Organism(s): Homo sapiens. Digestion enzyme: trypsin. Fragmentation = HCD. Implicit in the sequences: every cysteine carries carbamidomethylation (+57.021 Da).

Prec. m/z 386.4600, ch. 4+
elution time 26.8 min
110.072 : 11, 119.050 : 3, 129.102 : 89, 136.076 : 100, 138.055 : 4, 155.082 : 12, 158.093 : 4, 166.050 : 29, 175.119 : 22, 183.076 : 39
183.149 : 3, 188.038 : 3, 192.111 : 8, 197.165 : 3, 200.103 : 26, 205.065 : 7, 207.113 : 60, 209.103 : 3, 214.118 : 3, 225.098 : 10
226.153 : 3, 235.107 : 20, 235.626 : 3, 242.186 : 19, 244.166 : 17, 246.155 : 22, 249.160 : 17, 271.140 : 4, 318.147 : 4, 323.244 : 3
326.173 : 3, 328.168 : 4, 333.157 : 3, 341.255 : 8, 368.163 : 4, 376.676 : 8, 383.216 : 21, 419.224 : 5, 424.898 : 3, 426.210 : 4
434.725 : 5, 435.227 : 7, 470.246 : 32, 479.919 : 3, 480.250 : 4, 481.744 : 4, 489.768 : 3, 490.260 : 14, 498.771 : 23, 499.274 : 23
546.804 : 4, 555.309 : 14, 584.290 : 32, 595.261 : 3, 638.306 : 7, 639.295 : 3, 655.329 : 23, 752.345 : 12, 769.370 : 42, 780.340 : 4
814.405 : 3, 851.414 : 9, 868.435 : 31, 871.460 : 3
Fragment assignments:
| m/z | ion |
|---|---|
| 110.072 | immonium H |
| 136.076 | immonium Y |
| 158.093 | y(1)-NH3 |
| 175.119 | y(1) |
| 183.076 | b(2)-NH3 |
| 192.111 | y(3)^2 |
| 200.103 | b(2) |
| 207.113 | int AY-CO |
| 209.103 | int HA |
| 214.118 | int VN |
| 225.098 | int SH |
| 235.107 | int AY |
| 235.626 | y(4)^2 |
| 242.186 | int LK |
| 246.155 | y(2) |
| 271.140 | b(3) |
| 328.168 | y(6)^2 |
| 341.255 | int LKV |
| 376.676 | y(7)-NH3^2 |
| 383.216 | y(3) |
| 424.898 | y(11)^3 |
| 426.210 | y(8)-NH3^2 |
| 434.725 | y(8)^2 |
| 470.246 | y(4) |
| 489.768 | y(9)-H2O^2 |
| 490.260 | y(9)-NH3^2 |
| 498.771 | y(9)^2 |
| 499.274 | y(9)^2 13C |
| 546.804 | y(10)-NH3^2 |
| 555.309 | y(10)^2 |
| 584.290 | y(5) |
| 638.306 | y(6)-NH3 |
| 655.329 | y(6) |
| 752.345 | y(7)-NH3 |
| 769.370 | y(7) |
| 851.414 | y(8)-NH3 |
| 868.435 | y(8) |
| 871.460 | b(8)-NH3 |
Suggested sequence: AQAYLKVNANSHAR, 99%
Molecular formula: C66H107N23O20; Monoisotopic mass: 1541.8063 Da; Protein match: V-set and transmembrane domain-containing protein 2A (VSTM2A, Q8TAG5); Location: 142-155; Species: Homo sapiens; Residues whose order the peaks leave open: A1-Q2